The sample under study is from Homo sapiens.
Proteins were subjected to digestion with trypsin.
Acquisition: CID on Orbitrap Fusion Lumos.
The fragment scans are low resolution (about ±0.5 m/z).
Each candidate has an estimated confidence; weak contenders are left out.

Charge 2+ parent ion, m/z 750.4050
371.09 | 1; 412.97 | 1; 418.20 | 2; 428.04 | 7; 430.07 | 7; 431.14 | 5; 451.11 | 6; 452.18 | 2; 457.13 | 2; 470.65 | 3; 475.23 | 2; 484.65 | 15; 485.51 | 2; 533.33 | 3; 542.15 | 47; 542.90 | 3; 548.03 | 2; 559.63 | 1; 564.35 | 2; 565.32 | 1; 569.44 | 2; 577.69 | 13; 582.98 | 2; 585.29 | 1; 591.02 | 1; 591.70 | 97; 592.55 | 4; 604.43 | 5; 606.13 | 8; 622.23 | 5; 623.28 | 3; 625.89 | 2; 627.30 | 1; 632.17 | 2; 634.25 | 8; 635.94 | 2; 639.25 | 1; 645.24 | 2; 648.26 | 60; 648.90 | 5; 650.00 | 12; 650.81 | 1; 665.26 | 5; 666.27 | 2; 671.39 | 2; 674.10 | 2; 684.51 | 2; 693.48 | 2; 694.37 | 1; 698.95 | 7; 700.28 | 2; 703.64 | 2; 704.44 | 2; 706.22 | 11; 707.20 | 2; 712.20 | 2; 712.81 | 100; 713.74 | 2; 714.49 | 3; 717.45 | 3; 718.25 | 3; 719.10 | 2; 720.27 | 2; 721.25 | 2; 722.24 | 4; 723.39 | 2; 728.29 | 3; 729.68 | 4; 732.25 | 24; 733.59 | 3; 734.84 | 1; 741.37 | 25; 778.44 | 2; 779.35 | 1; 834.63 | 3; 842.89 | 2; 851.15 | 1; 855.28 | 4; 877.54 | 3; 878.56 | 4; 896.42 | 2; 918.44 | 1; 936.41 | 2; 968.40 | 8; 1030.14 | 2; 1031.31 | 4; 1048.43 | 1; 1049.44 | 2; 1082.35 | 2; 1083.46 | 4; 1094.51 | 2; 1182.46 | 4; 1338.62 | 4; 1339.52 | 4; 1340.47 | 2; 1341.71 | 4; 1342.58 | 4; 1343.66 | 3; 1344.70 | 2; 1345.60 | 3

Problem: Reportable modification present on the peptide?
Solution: Modified: yes (a TMTpro tag on the N-terminus).

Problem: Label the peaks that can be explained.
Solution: 712.81: b10(2+) | 591.70: b8(2+) | 648.26: b9(2+) | 542.15: y10(2+) or b7(2+) | 484.65: b6(2+) | 968.40: b6 | 604.43: b3 | 1083.46: b7 | 1182.46: b8 | 855.28: b5

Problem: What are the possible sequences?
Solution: (tmtpro)-LGEHNIDVLEG
Probability correct: 0.99

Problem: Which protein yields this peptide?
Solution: Trypsin (P00761, Sus scrofa), residues 58 to 68.

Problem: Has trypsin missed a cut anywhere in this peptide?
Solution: Count: 0.